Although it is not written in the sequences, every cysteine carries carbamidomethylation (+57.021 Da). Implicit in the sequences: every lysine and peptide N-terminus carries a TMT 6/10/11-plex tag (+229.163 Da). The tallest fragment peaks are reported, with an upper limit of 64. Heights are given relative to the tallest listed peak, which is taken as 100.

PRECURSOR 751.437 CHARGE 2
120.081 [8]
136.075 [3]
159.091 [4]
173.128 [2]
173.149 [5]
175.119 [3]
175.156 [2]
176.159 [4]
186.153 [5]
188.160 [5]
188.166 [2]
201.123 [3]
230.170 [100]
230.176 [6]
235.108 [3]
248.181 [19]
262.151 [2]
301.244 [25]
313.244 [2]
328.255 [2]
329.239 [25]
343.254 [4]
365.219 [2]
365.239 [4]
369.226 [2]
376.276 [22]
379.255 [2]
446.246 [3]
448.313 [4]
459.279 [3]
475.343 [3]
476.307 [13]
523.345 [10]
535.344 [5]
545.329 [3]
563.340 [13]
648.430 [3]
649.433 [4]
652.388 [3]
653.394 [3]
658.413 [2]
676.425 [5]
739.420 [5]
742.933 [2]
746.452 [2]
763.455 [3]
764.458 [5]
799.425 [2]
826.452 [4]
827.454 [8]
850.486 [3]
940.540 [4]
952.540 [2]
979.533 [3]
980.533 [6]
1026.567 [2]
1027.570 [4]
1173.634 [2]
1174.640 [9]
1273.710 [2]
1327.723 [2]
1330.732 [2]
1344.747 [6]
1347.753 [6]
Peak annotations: y1 +K 376.276; y2 +F 523.345; y3 +E 652.388; y4 +S 739.420; y5 +S 826.452; y7 +SL 1026.567; y8 +F 1173.634; b1 +V 329.239; b2 +F 476.307; b3 +S 563.340; b4 +L 676.425; b5 +S 763.455; b6 +S 850.486; b7 +E 979.533; b3-H2O 545.329; b4-H2O 658.413; a1 301.244; a2 448.313; a3 535.344; a4 648.430; immonium F 120.081; intact tag 230.170
Best candidate: VFSLSSEFK
Probability: 99%
Mods: only the fixed ones | Elemental formula: C65[13C]8H114N12[15N]2O19 | Explained intensity: 62% | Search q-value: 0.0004 | Measured neutral mass: 1500.859 Da | Residues whose order the peaks leave open: none

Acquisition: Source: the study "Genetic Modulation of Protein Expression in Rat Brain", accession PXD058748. Sampled organism(s): Rattus norvegicus. The protease here was trypsin. Instrument: Orbitrap Fusion (fragmentation by HCD).